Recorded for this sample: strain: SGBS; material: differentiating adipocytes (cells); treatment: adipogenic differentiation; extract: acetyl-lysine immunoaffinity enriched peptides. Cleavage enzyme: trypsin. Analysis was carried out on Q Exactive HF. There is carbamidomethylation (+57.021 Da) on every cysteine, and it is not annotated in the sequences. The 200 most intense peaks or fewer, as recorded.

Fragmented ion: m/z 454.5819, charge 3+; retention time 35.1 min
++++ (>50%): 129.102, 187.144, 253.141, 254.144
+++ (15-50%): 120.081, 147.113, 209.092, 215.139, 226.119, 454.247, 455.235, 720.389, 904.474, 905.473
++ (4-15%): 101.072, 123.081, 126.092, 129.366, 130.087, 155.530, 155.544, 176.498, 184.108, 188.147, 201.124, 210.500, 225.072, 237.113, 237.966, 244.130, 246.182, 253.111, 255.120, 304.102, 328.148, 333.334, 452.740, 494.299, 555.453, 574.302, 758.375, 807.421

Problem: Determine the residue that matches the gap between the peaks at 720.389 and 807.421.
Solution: Observed difference: 87.032. Matching residue: serine (S). Residue mass: 87.032.

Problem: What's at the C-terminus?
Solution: Lysine (K)

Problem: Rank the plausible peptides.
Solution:
- TLDKPSPETFVK (confidence 99%)

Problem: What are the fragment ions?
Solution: 147.11 [y1] | 246.18 [y2] | 494.30 [y4] | 720.39 [y6] | 807.42 [y7] | 904.47 [y8] | 452.74 [y8^2] | 574.30 [y10^2] | 215.14 [b2] | 129.10 [y1-18] | 130.09 [y1-17] | 187.14 [a2] | 244.13 [DK internal] | 328.15 [PET internal] | 120.08 [Imm-F] | 188.15 [a2 M+1] | 905.47 [y8 M+1]

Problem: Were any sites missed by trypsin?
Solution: No.

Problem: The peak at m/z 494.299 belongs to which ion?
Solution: The identity of the m/z 494.299 peak is y4: the last 4 residues (TFVK), charge 1+.

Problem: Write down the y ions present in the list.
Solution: y1, y2, y4, y6, y7, y8 and y10.

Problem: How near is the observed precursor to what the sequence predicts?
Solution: m/z (calc) = 454.5819; error = 0.0 ppm.